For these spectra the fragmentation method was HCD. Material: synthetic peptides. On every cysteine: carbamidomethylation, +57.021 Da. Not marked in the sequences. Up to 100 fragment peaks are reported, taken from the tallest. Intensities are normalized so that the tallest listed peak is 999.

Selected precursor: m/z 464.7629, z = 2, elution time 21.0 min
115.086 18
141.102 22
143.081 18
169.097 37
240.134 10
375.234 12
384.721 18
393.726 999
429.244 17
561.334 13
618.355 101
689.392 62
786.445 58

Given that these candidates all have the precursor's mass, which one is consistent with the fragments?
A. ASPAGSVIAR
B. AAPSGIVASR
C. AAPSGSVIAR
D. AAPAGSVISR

The peptide is AAPAGSVISR (D). How many b and y ions match? 1 for A, 6 for B, 6 for C and 9 for D.

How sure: near certain, 99%
Peak annotations:
m/z 393.726: y8^2+
m/z 618.355: y6
m/z 689.392: y7
m/z 786.445: y8
m/z 169.097: int. AP
m/z 141.102: int. AP-CO
m/z 143.081: b2
m/z 115.086: a2
m/z 384.721: y8-H2O^2+
m/z 429.244: y9^2+
m/z 561.334: y5
m/z 375.234: y3
m/z 240.134: b3